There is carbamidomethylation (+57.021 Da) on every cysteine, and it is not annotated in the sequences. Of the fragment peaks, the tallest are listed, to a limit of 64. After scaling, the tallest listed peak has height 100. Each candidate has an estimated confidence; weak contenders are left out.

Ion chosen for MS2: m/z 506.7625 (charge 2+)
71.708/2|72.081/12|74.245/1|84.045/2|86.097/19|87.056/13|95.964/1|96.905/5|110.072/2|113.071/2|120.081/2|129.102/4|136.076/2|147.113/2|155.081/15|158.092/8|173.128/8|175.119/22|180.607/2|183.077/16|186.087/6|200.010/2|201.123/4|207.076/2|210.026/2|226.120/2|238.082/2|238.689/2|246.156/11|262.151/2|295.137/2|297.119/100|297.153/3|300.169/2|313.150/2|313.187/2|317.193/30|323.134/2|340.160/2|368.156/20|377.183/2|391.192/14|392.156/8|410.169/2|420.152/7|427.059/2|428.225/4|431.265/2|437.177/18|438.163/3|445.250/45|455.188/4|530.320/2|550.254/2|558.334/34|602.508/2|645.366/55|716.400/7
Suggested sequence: [Gln->pyro-Glu]-QANASLQAAR (99%)
Elemental formula: C41H69N15O15
Precursor mass error: +0.7 ppm
Share of listed intensity explained: 81%
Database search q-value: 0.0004
Observed mass: 1011.510 Da
Labelled peaks:
  84.045 a1
  86.097 immonium L/I
  87.056 immonium N
  155.081 a2
  158.092 y1-NH3
  173.128 int SL-CO
  175.119 y1
  183.077 b2
  186.087 int AN
  201.123 int SL
  246.156 y2
  297.119 b3
  300.169 y3-NH3
  313.187 int LQA
  317.193 y3
  340.160 a4
  368.156 b4
  428.225 y4-NH3
  437.177 b5-H2O
  438.163 b5-NH3
  445.250 y4
  455.188 b5
  558.334 y5
  645.366 y6
  716.400 y7

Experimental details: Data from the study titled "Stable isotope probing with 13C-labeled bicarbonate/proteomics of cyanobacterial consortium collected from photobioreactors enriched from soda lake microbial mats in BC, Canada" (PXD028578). Organism: Phormidium sp. OSCR. Experimental condition: material: cell pellet; treatment: 13C-bicarbonate (2% 13C); setting: stirred photobioreactor, 16:8 h light:dark. Digestion enzyme: trypsin. Instrument: Q Exactive, HCD.